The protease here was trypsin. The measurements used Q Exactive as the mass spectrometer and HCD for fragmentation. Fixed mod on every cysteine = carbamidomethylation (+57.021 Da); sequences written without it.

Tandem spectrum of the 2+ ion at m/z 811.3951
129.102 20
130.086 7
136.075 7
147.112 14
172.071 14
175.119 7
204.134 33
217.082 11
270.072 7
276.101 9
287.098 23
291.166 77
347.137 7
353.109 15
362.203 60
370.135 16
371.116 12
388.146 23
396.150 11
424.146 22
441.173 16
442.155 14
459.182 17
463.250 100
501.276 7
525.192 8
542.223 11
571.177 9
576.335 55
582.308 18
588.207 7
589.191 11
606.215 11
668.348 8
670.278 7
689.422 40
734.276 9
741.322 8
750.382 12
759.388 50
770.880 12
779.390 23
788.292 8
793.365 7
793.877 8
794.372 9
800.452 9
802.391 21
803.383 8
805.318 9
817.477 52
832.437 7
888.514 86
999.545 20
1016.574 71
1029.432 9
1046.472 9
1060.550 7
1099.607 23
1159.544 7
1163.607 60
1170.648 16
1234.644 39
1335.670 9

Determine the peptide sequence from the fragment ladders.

The precursor's neutral mass is 1620.776 Da, given m/z 811.3951 and charge 2+.

The y series goes from the C-terminus, and its starting value is water plus a proton (19.018):
y1 147.112: +128.094 = K
y2 204.134: +57.022 = G
y3 291.166: +87.032 = S
y4 362.203: +71.037 = A
y5 463.250: +101.047 = T
y6 576.335: +113.085 = L/I
y7 689.422: +113.087 = L/I
y8 817.477: +128.055 = Q
y9 888.514: +71.037 = A
y10 1016.574: +128.060 = Q
y11 1163.607: +147.033 = M(+15.99)
y12 1234.644: +71.037 = A
Between the last y ion and the whole peptide (MH+): 387.14 = a gap that this step does not resolve

From the N-terminus, the b series, with one proton (1.007) as its origin:
b2 172.071: +171.064 = possibly G + N (order not shown)
b3 287.098: +115.027 = D
b4 388.146: +101.048 = T
b5 459.182: +71.036 = A
b6 606.215: +147.033 = M(+15.99)
b7 734.276: +128.061 = Q
b8 805.318: +71.042 = A
b? 1159.544: +354.226 = a gap that this step does not resolve

Putting the steps together: <171.064>DTAM[+15.9949]QAQLLTASGK. This is not a full sequence. Mass does not tell L from I, so L stands for either.

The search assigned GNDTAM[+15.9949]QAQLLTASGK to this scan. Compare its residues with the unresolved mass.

171.064: GN, 171.064 by calculation
The peptide's calculated mass is 1620.778 Da.

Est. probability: 99%
Labelled peaks:
  129.102 y1-18
  130.086 y1-17
  147.112 y1
  172.071 b2
  204.134 y2
  217.082 int DT
  270.072 b3-17
  276.101 int M[+15.9949]Q
  287.098 b3
  291.166 y3
  347.137 int AM[+15.9949]Q
  362.203 y4
  370.135 b4-18
  371.116 b4-17
  388.146 b4
  441.173 b5-18
  442.155 b5-17
  459.182 b5
  463.250 y5
  542.223 b6-64
  576.335 y6
  582.308 y11(2+)
  588.207 b6-18
  589.191 b6-17
  606.215 b6
  668.348 y13(2+)
  670.278 b7-64
  689.422 y7
  734.276 b7
  788.292 b8-17
  800.452 y8-17
  802.391 precursor-18(2+)
  805.318 b8
  817.477 y8
  888.514 y9
  999.545 y10-17
  1016.574 y10
  1029.432 b10-17
  1099.607 y11-64
  1159.544 b11
  1163.607 y11
  1170.648 y12-64
  1234.644 y12